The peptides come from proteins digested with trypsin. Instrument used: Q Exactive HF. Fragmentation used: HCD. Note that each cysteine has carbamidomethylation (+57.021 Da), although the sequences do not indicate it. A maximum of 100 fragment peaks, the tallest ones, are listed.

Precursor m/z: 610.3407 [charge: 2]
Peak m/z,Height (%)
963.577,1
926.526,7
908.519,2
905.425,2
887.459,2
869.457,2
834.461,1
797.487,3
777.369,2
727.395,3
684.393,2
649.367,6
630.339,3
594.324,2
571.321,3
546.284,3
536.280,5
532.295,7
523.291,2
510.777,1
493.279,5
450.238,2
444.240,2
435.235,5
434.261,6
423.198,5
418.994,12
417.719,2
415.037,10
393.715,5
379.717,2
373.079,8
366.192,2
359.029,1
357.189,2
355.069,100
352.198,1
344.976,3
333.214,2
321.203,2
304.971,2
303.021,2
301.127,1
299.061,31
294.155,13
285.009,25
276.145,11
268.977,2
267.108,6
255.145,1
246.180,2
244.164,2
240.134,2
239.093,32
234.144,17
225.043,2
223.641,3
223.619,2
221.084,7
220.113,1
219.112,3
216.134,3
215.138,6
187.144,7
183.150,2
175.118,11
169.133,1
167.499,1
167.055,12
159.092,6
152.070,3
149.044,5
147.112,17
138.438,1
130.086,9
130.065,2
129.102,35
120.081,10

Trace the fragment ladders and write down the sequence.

Charge 2+ and m/z 610.3407 put the neutral mass of the precursor at 1218.667 Da.

y ladder as read from the C-terminus, with water plus a proton (19.018) as the base:
y1 147.112: +128.094 = K
y2 234.144: +87.032 = S
y3 333.214: +99.070 = V
y4 434.261: +101.047 = T
y5 571.321: +137.060 = H
y6 684.393: +113.072 = L/I
y7 797.487: +113.094 = L/I
y8 926.526: +129.039 = E
Interval from the last y ion to the full peptide (MH+): 293.15 = a gap that may be H + R (this step gives no order)

Series: b; read from: N-terminus; start: a proton (1.007):
b(n) 294.155: +293.148 = a gap that may be H + R (this step gives no order)
b(n) 423.198: +129.043 = E
b(n) 536.280: +113.082 = L/I
b(n) 649.367: +113.087 = L/I
b(n) 887.459: +238.092 = a gap that may be H + T (this step gives no order)
Step from the last b ion to MH+ less water: 314.20 = residues left unassigned

From these steps alone: [293.148 Da]ELLHTVSK. Each L may be isoleucine.

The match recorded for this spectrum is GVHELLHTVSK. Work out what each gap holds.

GVH weighs 293.149, for the gap of 293.148.
Peptide mass: 1218.672 Da (calculated).

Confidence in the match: confident, 99%
Peak labels:
129.102,a2
130.086,y1-NH3
147.112,y1
216.134,y2-H2O
234.144,y2
276.145,b3-H2O
294.155,b3
333.214,y3
352.198,internal LHT
393.715,b7^2
423.198,b4
434.261,y4
435.235,b8-H2O^2
444.240,b8^2
493.279,internal HELL
523.291,y9-H2O^2
532.295,y9^2
536.280,b5
571.321,y5
649.367,b6
684.393,y6
797.487,y7
869.457,b8-H2O
887.459,b8
908.519,y8-H2O
926.526,y8